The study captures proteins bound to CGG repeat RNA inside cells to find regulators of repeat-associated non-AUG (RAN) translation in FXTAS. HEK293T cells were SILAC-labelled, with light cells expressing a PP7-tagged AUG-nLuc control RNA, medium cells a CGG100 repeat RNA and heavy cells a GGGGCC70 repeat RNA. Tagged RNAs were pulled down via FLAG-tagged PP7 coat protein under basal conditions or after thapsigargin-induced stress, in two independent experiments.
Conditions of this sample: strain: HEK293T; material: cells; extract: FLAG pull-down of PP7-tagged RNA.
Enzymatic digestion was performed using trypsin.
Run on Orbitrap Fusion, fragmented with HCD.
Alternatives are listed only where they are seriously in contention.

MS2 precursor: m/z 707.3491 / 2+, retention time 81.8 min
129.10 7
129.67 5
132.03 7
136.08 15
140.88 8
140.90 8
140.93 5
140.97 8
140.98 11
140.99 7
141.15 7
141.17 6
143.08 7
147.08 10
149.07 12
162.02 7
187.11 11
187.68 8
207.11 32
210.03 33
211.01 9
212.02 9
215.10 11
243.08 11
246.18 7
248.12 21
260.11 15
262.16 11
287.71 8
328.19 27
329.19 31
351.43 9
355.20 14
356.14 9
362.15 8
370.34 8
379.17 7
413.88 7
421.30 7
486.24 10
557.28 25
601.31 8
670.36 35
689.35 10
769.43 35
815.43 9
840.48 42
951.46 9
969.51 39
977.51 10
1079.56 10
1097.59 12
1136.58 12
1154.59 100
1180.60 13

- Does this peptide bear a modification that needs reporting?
  Reportable modification: yes; a heavy SILAC label on R13.

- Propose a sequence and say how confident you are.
  #1 MQGQEAVLAMSSR(+6) - confident, 99%

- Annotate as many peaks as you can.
  - b2-NH3+, 243.08
- b2+, 260.11
- y3+, 355.20
- y4+, 486.24
- y5+, 557.28
- y6+, 670.36
- y7+, 769.43
- y8+, 840.48
- y9+, 969.51
- y10-H2O+, 1079.56
- y11-H2O+, 1136.58
- y11+, 1154.59

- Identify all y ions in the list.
  y3, y4, y5, y6, y7, y8, y9 and y11.

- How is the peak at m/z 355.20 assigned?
  You are looking at y3+ at m/z 355.20, which corresponds to the last 3 residues (SSR), charge 1+.